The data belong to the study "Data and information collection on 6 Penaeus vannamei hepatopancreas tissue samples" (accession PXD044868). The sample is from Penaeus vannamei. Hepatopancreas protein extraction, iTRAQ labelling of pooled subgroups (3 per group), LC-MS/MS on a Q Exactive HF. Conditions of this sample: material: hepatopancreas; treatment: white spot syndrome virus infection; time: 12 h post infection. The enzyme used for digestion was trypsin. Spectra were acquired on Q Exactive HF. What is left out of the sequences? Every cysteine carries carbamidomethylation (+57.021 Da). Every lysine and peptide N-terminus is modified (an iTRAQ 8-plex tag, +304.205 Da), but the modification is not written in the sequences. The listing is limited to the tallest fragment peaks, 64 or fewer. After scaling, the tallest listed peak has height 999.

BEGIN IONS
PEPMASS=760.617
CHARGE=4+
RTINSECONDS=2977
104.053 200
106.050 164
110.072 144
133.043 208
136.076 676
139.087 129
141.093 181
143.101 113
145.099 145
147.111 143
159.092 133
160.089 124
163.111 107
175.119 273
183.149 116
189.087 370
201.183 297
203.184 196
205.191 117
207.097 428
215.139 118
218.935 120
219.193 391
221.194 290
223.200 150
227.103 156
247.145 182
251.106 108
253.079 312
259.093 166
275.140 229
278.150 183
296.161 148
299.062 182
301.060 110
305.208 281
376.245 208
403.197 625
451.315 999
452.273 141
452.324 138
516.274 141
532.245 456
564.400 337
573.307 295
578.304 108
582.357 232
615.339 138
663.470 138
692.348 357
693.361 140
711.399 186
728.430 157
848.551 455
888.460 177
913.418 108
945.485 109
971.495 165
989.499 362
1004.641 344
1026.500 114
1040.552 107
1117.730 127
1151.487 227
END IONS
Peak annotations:
  451.32 y1
  582.36 y2
  711.40 y3
  1040.55 y6
  376.25 b1
  578.30 b3
  692.35 b4
  1151.49 b8
  104.05 Imm-M
  133.04 Imm-C(cam)
  136.08 Imm-Y
Interpretation: ASDNPCSDIYAGPEAFSEIEMK (prob. 90%)
Modifications: only the fixed ones; Chemical formula: C117[13C]14H203N31[15N]2O45S2; Matched intensity: 24%; Cleavages seen: 8 of 21; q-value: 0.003; Cleavage: one end was not made by the enzyme; Residues whose order the peaks leave open: S2-D3, P5-D8, I9-F16, S17-I19